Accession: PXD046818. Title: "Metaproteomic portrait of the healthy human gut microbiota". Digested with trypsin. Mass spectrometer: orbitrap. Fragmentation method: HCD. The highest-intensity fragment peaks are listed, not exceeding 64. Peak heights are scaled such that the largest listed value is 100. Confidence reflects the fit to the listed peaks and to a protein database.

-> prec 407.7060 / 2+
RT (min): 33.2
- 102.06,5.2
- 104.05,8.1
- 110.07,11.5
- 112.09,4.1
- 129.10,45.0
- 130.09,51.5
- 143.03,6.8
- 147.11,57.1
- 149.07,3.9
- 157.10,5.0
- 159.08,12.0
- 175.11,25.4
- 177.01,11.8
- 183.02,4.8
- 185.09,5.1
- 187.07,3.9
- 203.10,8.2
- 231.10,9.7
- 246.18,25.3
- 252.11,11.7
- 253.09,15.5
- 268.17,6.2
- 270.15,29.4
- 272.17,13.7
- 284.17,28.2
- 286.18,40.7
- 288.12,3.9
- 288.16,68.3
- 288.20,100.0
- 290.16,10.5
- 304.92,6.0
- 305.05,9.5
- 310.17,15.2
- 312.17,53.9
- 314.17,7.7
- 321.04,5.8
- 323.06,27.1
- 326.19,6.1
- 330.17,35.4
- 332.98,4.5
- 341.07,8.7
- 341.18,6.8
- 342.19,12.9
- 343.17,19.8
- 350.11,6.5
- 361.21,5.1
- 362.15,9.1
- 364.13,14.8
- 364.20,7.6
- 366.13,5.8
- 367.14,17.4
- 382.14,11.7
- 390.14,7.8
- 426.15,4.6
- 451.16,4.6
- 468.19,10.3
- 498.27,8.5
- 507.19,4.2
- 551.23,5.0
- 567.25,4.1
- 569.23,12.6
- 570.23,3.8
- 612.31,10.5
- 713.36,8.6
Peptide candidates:
#1 TTNHDVK, 99%
Formula: C33H55N11O13; Theoretical neutral mass: 813.3981 Da; Cleavages seen: 6 of 6; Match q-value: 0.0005; Neutral mass: 813.397 Da; Order not fixed by the main ion series: none
Fragment assignments:
mz,ion
147.11,y1
246.18,y2
361.21,y3
498.27,y4
612.31,y5
713.36,y6
203.10,b2
569.23,b5
129.10,y1-H2O
130.09,y1-NH3
185.09,b2-H2O
551.23,b5-H2O
175.11,a2
367.14,internal NHD
468.19,internal TNHD
110.07,immonium H